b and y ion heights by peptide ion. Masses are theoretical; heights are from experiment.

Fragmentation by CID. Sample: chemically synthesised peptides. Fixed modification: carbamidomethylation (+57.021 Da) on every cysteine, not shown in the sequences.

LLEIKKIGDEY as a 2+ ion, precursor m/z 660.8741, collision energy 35
1. 227.175,47 [b2]
2. 299.202,1 [b5++]
3. 311.124,5 [y2]
4. 356.218,59 [b3]
5. 363.250,1 [b6++]
6. 426.727,5 [y7++]
7. 448.302,7 [b8++]
8. 469.302,18 [b4]
9. 483.172,28 [y4]
10. 483.269,28 [y8++]
11. 505.816,20 [b9++]
12. 547.790,59 [y9++]
13. 570.337,34 [b10++]
14. 596.256,22 [y5]
15. 597.397,9 [b5]
16. 604.332,97 [y10++]
17. 724.351,83 [y6]
18. 725.492,31 [b6]
19. 838.576,35 [b7]
20. 852.446,100 [y7]
21. 895.598,22 [b8]
22. 965.530,82 [y8]
23. 1010.624,33 [b9]
24. 1094.573,71 [y9]
25. 1139.667,3 [b10]
26. 1207.657,3 [y10]

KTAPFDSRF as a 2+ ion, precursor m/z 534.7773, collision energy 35
1. 166.086,6 [y1]
2. 230.150,6 [b2]
3. 273.158,1 [b5++]
4. 301.187,9 [b3]
5. 322.187,1 [y2]
6. 330.671,1 [b6++]
7. 336.161,1 [y5++]
8. 374.187,1 [b7++]
9. 384.687,18 [y6++]
10. 398.240,1 [b4]
11. 409.219,100 [y3]
12. 420.206,9 [y7++]
13. 452.238,27 [b8++]
14. 470.730,1 [y8++]
15. 524.246,5 [y4]
16. 545.308,1 [b5]
17. 660.335,62 [b6]
18. 671.315,6 [y5]
19. 747.367,1 [b7]
20. 768.367,76 [y6]
21. 839.405,51 [y7]
22. 903.468,9 [b8]
23. 940.452,63 [y8]

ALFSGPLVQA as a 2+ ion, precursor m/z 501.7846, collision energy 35
1. 185.128,15 [b2]
2. 218.114,43 [y2]
3. 317.182,41 [y3]
4. 332.197,29 [b3]
5. 419.229,39 [b4]
6. 430.266,8 [y4]
7. 476.250,18 [b5]
8. 527.319,24 [y5]
9. 573.303,6 [b6]
10. 584.340,44 [y6]
11. 671.372,37 [y7]
12. 686.387,46 [b7]
13. 785.456,100 [b8]
14. 818.441,22 [y8]
15. 913.514,46 [b9]
16. 931.525,1 [y9]

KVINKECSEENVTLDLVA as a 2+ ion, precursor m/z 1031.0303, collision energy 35
1. 302.207,1 [y3]
2. 341.255,1 [b3]
3. 417.234,1 [y4]
4. 455.298,3 [b4]
5. 530.318,1 [y5]
6. 583.393,4 [b5]
7. 609.295,8 [b10++]
8. 631.366,2 [y6]
9. 666.317,2 [b11++]
10. 712.435,6 [b6]
11. 715.851,4 [b12++]
12. 730.435,6 [y7]
13. 766.375,3 [b13++]
14. 822.917,12 [b14++]
15. 844.477,9 [y8]
16. 860.907,3 [y15++]
17. 872.466,9 [b7]
18. 880.430,29 [b15++]
19. 917.449,5 [y16++]
20. 936.972,37 [b16++]
21. 959.498,14 [b8]
22. 973.520,8 [y9]
23. 986.506,100 [b17++]
24. 1088.541,6 [b9]
25. 1102.563,1 [y10]
26. 1189.595,2 [y11]
27. 1217.583,5 [b10]
28. 1331.626,3 [b11]
29. 1349.625,1 [y12]
30. 1430.694,18 [b12]
31. 1478.668,1 [y13]
32. 1531.742,3 [b13]
33. 1606.763,1 [y14]
34. 1644.826,1 [b14]
35. 1720.806,2 [y15]
36. 1759.853,1 [b15]
37. 1833.890,1 [y16]
38. 1872.937,1 [b16]

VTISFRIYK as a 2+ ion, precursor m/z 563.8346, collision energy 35
1. 201.123,13 [b2]
2. 290.184,1 [y4++]
3. 310.176,9 [y2]
4. 314.207,1 [b3]
5. 352.708,1 [b6++]
6. 363.719,1 [y5++]
7. 401.239,4 [b4]
8. 407.235,11 [y6++]
9. 409.250,1 [b7++]
10. 423.260,5 [y3]
11. 463.777,100 [y7++]
12. 490.782,3 [b8++]
13. 514.300,83 [y8++]
14. 548.308,4 [b5]
15. 579.361,9 [y4]
16. 704.409,11 [b6]
17. 726.430,25 [y5]
18. 813.462,85 [y6]
19. 817.493,21 [b7]
20. 926.546,55 [y7]
21. 980.556,33 [b8]
22. 1027.594,7 [y8]

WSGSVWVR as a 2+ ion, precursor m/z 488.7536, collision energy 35
1. 175.119,8 [y1]
2. 274.119,23 [b2]
3. 274.187,23 [y2]
4. 280.171,1 [y4++]
5. 331.140,5 [b3]
6. 352.198,1 [y6++]
7. 418.172,5 [b4]
8. 460.267,100 [y3]
9. 517.241,6 [b5]
10. 559.335,6 [y4]
11. 646.367,5 [y5]
12. 703.320,40 [b6]
13. 703.389,40 [y6]
14. 790.421,11 [y7]
15. 802.388,3 [b7]